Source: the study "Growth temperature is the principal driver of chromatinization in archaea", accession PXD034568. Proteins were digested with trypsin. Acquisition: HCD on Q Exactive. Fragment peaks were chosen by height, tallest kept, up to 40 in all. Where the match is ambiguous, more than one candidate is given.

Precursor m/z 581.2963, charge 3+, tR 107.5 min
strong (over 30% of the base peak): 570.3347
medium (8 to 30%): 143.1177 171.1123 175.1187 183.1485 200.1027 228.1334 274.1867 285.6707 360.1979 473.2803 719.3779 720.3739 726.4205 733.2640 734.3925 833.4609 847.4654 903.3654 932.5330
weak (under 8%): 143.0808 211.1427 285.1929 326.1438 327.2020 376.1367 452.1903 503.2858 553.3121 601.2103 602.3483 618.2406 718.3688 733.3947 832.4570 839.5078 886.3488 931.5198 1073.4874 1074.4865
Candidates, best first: {"GIPMM[+15.9949]NQDIGVPLGQR": "tentative, 55%", "GIPM[+15.9949]MNQDIGVPLGQR": "tentative, 45%"}
Localization is not certain.
Precursor neutral mass: 1740.867 Da
Identified fragments (top candidate): 175.1187 = y1; 360.1979 = y3; 473.2803 = y4; 570.3347 = y5; 285.6707 = y5++; 726.4205 = y7; 839.5078 = y8; 171.1123 = b2; 903.3654 = b8; 553.3121 = y5-NH3; 886.3488 = b8-NH3; 143.1177 = a2; 183.1485 = internal IP-CO; 211.1427 = internal IP; 376.1367 = internal PMM[+15.9949]; 733.2640 = internal PMM[+15.9949]NQD